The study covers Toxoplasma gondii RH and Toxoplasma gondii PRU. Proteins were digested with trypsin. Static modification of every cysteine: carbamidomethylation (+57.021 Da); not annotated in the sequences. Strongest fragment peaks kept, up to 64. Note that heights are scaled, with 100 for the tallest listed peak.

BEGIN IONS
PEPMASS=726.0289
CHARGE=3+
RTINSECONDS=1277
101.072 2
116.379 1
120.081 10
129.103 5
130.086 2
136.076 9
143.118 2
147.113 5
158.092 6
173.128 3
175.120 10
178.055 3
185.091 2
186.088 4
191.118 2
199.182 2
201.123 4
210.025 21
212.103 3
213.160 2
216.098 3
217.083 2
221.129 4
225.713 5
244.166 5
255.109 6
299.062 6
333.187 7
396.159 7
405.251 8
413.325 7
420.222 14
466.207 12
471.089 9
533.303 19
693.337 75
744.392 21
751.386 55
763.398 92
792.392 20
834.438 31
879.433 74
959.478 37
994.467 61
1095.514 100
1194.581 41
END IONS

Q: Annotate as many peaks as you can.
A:
| m/z | ion |
|---|---|
| 175.120 | y1+ +R |
| 333.187 | y3+ +SA |
| 420.222 | y4+ +S |
| 533.303 | y5+ +L |
| 693.337 | y6+ +C |
| 879.433 | y8+ +SV |
| 994.467 | y9+ +D |
| 1095.514 | y10+ +T |
| 1194.581 | y11+ +V |
| 751.386 | y14++ +PPL |
| 186.088 | b2+ +NA |
| 834.438 | y16-H2O++ |
| 255.109 | b3-H2O+ |
| 158.092 | a2+ |
| 173.128 | internal-VT-CO |
| 185.091 | internal-SP |
| 201.123 | internal-VT |
| 213.160 | internal-LV |
| 217.083 | internal-TD |
| 405.251 | internal-PPPL |
| 120.081 | imm. F |

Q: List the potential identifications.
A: NASFASPPPLVTDSVCLSSAR (confidence 0.99)

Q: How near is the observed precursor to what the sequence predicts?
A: Referenced to the computed m/z of 726.0283, the error is +0.9 ppm.

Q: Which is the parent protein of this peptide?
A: AP2 domain transcription factor AP2V-2 (BN1205_033270, V4ZE20, Toxoplasma gondii), residues 659 to 679.

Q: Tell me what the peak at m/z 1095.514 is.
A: The ion y10+ gives the peak at m/z 1095.514; it corresponds to the last 10 residues (TDSVCLSSAR), charge 1+.

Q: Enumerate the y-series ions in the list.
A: y1, y3, y4, y5, y6, y8, y9, y10, y11 and y14.